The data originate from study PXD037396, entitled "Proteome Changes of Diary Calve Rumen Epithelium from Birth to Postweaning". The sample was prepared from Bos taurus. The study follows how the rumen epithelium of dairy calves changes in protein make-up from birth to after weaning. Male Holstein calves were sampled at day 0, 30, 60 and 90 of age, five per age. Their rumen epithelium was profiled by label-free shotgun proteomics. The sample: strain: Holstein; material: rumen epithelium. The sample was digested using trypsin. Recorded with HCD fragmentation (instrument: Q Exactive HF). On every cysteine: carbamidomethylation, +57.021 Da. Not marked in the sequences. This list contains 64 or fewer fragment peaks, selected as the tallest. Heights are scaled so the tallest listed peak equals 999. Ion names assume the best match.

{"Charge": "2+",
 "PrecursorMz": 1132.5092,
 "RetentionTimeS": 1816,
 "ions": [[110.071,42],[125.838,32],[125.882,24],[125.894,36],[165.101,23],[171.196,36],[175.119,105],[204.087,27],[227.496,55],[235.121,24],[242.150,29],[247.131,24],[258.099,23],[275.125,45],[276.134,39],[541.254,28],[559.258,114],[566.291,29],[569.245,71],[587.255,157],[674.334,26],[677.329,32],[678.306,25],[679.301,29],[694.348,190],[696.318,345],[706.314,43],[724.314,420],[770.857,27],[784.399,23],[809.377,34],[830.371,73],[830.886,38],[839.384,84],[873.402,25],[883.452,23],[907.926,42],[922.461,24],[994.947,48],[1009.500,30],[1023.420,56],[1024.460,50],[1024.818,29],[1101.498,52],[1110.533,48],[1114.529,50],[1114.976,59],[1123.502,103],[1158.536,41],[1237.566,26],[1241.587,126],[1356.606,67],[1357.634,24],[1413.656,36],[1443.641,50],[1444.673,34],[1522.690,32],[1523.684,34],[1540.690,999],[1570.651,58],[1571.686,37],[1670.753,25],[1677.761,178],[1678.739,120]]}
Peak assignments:
y1: 175.119
y4: 566.291
y5: 694.348
y6: 809.377
y7: 922.461
y8: 1009.500
y9: 1110.533
y10: 1241.587
y11: 1356.606
y12: 1443.641
y13: 1540.690
y13^2: 770.857
y14: 1677.761
y14^2: 839.384
y15^2: 907.926
y17^2: 994.947
b2: 276.134
b5: 587.255
b6: 724.314
b9: 1023.420
b14: 1570.651
y5-NH3: 677.329
y13-H2O: 1522.690
y13-NH3: 1523.684
y14-H2O^2: 830.371
b5-H2O: 569.245
b6-H2O: 706.314
a5: 559.258
a6: 696.318
parent-H2O^2: 1123.502
internal-HH-CO: 247.131
internal-HH: 275.125
imm H: 110.071
Best match: FQSSHHPSDMTSLDQYVER
Est. probability: 0.99
Other contenders: nothing close
PTMs: none
Elemental formula: C96H142N28O34S
Intensity explained: 77%
Bond coverage: 14 of 18
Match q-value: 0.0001
Observed mass: 2263.004 Da